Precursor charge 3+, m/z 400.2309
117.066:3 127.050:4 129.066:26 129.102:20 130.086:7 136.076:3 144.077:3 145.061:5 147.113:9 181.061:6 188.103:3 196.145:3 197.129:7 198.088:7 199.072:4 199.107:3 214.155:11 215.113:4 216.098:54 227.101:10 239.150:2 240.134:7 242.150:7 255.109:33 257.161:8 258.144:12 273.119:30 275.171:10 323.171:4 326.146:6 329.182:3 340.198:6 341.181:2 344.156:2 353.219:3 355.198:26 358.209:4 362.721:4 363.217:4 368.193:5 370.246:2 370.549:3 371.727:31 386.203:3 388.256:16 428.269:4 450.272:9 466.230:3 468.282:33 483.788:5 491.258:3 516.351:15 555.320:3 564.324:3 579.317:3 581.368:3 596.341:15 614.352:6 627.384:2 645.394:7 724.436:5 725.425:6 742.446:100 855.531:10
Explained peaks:
ion	m/z
y1	147.113
y2	275.171
y3	388.256
y4	516.351
y5	645.394
y6	742.446
y6++	371.727
y7	855.531
y7++	428.269
y10++	564.324
b2	129.066
b3	216.098
b4	344.156
y1-H2O	129.102
y1-NH3	130.086
y2-H2O	257.161
y2-NH3	258.144
y3-H2O	370.246
y5-H2O	627.384
y6-H2O	724.436
y6-NH3	725.425
y6-H2O++	362.721
y6-NH3++	363.217
y8-NH3++	483.788
y10-H2O++	555.320
b3-H2O	198.088
b4-H2O	326.146
a3	188.103
GS-CO internal	117.066
GS-H2O internal	127.050
GS internal	145.061
PE-CO internal	199.107
QI-CO internal	214.155
PE internal	227.101
QI internal	242.150
GSQ-H2O internal	255.109
GSQ internal	273.119
SQI internal	329.182
PEK internal	355.198
GSQI internal	386.203
IPEK internal	468.282
PEKIQ internal	596.341
Candidate: AGSQIPEKIQK (prob. 0.99)
PTMs: none; Matched intensity: 86%; Measured neutral mass: 1197.671 Da; Order not shown by the fragments: none

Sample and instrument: Fragmentation type: HCD. The sample consists of synthetic peptides.